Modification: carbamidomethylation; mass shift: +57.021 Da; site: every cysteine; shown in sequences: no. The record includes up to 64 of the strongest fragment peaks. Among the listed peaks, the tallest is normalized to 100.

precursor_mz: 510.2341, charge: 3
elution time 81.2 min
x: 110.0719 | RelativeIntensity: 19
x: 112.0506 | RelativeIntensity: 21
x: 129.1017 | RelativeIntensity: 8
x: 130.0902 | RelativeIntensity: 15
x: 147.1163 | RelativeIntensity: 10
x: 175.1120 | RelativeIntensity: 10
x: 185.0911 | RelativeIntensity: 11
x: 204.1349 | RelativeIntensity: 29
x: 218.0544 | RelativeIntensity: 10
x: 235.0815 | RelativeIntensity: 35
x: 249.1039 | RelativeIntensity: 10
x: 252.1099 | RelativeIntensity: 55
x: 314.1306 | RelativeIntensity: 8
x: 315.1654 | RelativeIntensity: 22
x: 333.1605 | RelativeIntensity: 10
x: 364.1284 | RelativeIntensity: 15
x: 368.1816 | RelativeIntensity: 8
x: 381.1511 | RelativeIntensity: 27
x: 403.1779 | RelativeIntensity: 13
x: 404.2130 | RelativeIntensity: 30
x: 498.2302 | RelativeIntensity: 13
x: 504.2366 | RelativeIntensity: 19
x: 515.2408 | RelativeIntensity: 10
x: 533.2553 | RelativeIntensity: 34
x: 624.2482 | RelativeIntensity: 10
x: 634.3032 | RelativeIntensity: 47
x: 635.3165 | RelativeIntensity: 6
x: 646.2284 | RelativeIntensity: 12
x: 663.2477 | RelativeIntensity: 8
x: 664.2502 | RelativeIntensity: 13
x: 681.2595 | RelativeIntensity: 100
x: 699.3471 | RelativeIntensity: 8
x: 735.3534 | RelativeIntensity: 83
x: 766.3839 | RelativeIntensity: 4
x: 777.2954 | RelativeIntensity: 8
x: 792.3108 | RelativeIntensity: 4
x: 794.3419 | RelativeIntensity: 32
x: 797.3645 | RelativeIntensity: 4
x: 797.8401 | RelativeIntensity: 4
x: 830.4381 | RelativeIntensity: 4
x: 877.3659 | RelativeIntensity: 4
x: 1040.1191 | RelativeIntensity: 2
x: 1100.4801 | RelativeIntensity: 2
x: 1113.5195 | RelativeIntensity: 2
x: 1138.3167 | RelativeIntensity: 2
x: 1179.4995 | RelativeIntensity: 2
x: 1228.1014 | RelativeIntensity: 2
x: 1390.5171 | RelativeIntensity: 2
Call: NHEENGLTTEAEGK
Chance of being right: 0.99
Not ruled out: none in contention
Elemental formula: C61H97N19O27; Calculated monoisotopic mass: 1527.6801 Da; Intensity explained: 74%; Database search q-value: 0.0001; Protein: Methyl-CpG-binding domain-containing protein 11 (MBD11, Q9LW00); Precursor neutral mass: 1527.680 Da; Order not shown by the fragments: N1-H2, E4-N5, A11-E12, G13-K14
Explained peaks:
x: 110.0719 | RelativeIntensity: 19 | annotation: immonium H
x: 112.0506 | RelativeIntensity: 21 | annotation: n/a
x: 129.1017 | RelativeIntensity: 8 | annotation: y1-H2O
x: 130.0902 | RelativeIntensity: 15 | annotation: n/a
x: 147.1163 | RelativeIntensity: 10 | annotation: n/a
x: 175.1120 | RelativeIntensity: 10 | annotation: n/a
x: 185.0911 | RelativeIntensity: 11 | annotation: n/a
x: 204.1349 | RelativeIntensity: 29 | annotation: y2
x: 218.0544 | RelativeIntensity: 10 | annotation: n/a
x: 235.0815 | RelativeIntensity: 35 | annotation: b2-NH3
x: 249.1039 | RelativeIntensity: 10 | annotation: n/a
x: 252.1099 | RelativeIntensity: 55 | annotation: b2
x: 314.1306 | RelativeIntensity: 8 | annotation: n/a
x: 315.1654 | RelativeIntensity: 22 | annotation: y3-H2O
x: 333.1605 | RelativeIntensity: 10 | annotation: n/a
x: 364.1284 | RelativeIntensity: 15 | annotation: b3-NH3
x: 368.1816 | RelativeIntensity: 8 | annotation: y7²⁺
x: 381.1511 | RelativeIntensity: 27 | annotation: b3
x: 403.1779 | RelativeIntensity: 13 | annotation: n/a
x: 404.2130 | RelativeIntensity: 30 | annotation: y4
x: 498.2302 | RelativeIntensity: 13 | annotation: n/a
x: 504.2366 | RelativeIntensity: 19 | annotation: parent-H2O³⁺
x: 515.2408 | RelativeIntensity: 10 | annotation: y5-H2O
x: 533.2553 | RelativeIntensity: 34 | annotation: y5
x: 624.2482 | RelativeIntensity: 10 | annotation: b5
x: 634.3032 | RelativeIntensity: 47 | annotation: y6
x: 635.3165 | RelativeIntensity: 6 | annotation: n/a
x: 646.2284 | RelativeIntensity: 12 | annotation: n/a
x: 663.2477 | RelativeIntensity: 8 | annotation: b6-H2O
x: 664.2502 | RelativeIntensity: 13 | annotation: n/a
x: 681.2595 | RelativeIntensity: 100 | annotation: b6
x: 699.3471 | RelativeIntensity: 8 | annotation: n/a
x: 735.3534 | RelativeIntensity: 83 | annotation: y7
x: 766.3839 | RelativeIntensity: 4 | annotation: n/a
x: 777.2954 | RelativeIntensity: 8 | annotation: n/a
x: 792.3108 | RelativeIntensity: 4 | annotation: n/a
x: 794.3419 | RelativeIntensity: 32 | annotation: b7
x: 797.3645 | RelativeIntensity: 4 | annotation: n/a
x: 797.8401 | RelativeIntensity: 4 | annotation: n/a
x: 830.4381 | RelativeIntensity: 4 | annotation: y8-H2O
x: 877.3659 | RelativeIntensity: 4 | annotation: b8-H2O
x: 1040.1191 | RelativeIntensity: 2 | annotation: n/a
x: 1100.4801 | RelativeIntensity: 2 | annotation: n/a
x: 1113.5195 | RelativeIntensity: 2 | annotation: n/a
x: 1138.3167 | RelativeIntensity: 2 | annotation: n/a
x: 1179.4995 | RelativeIntensity: 2 | annotation: b11-NH3
x: 1228.1014 | RelativeIntensity: 2 | annotation: n/a
x: 1390.5171 | RelativeIntensity: 2 | annotation: n/a

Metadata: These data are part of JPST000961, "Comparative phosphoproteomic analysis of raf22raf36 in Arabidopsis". The sample was sourced from Arabidopsis thaliana. Enzyme: trypsin. Measured on TripleTOF 5600.